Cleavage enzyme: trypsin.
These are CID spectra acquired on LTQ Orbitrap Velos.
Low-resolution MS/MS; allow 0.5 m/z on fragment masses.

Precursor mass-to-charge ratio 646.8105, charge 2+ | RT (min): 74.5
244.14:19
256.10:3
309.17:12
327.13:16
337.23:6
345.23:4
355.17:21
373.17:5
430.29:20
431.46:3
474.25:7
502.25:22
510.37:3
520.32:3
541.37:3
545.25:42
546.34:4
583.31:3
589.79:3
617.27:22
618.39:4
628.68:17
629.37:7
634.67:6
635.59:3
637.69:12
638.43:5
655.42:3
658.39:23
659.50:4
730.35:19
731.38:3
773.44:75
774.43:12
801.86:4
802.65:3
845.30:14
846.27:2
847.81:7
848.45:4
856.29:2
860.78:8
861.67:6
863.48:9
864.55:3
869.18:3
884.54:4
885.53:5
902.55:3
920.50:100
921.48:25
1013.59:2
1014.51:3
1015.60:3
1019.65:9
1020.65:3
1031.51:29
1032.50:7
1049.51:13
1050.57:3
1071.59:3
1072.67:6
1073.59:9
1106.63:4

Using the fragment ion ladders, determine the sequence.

The neutral mass of the precursor (m/z 646.8105, 2+) is 1291.606 Da.

y series, reading in from the C-terminus, initial value water plus a proton (19.018):
y2 244.14: +225.12 = a gap that may be K/Q + P (this step gives no order)
y3 430.29: +186.15 = W
y4 545.25: +114.96 = D
y5 658.39: +113.14 = L/I
y6 773.44: +115.05 = D
y7 920.50: +147.06 = F
y8 1019.65: +99.15 = V
y9 1106.63: +86.98 = S
From: last y ion; to: whole peptide (MH+); difference: 185.98 = a gap that may be W, or A + D, or E + G, or S + V (this step gives no order)

b series, read from the N-terminus, beginning at a proton (1.007):
b ion 373.17: +372.16 = tentatively W + W
b ion 520.32: +147.15 = F
b ion 863.48: +343.16 = a gap (residues unknown)
b ion 1049.51: +186.03 = W
From the end of the b ladder to the whole peptide (MH+, less water): 225.09 = a gap that may be K/Q + P (this step gives no order)

From these steps alone: {185.98}SVFDLDW{225.12}. L = Leu or Ile.

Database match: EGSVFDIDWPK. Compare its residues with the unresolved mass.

185.98 Da is EG, whose residues add up to 186.064.
225.12 Da is PK, whose residues add up to 225.148.
The peptide's calculated mass is 1291.608 Da.

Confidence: secure
Peak annotations:
244.14,y2
430.29,y3
545.25,y4
658.39,y5
773.44,y6
920.50,y7
1019.65,y8
510.37,y8²⁺
1106.63,y9
373.17,b4
520.32,b5
863.48,b8
1049.51,b9
902.55,y7-H2O
256.10,b3-H2O
355.17,b4-H2O
502.25,b5-H2O
617.27,b6-H2O
730.35,b7-H2O
1031.51,b9-H2O
345.23,a4
637.69,parent-H2O²⁺
431.46,y3+i
546.34,y4+i
618.39,b6-H2O+i
659.50,y5+i
731.38,b7-H2O+i
774.43,y6+i
864.55,b8+i
921.48,y7+i
1020.65,y8+i
1032.50,b9-H2O+i
1050.57,b9+i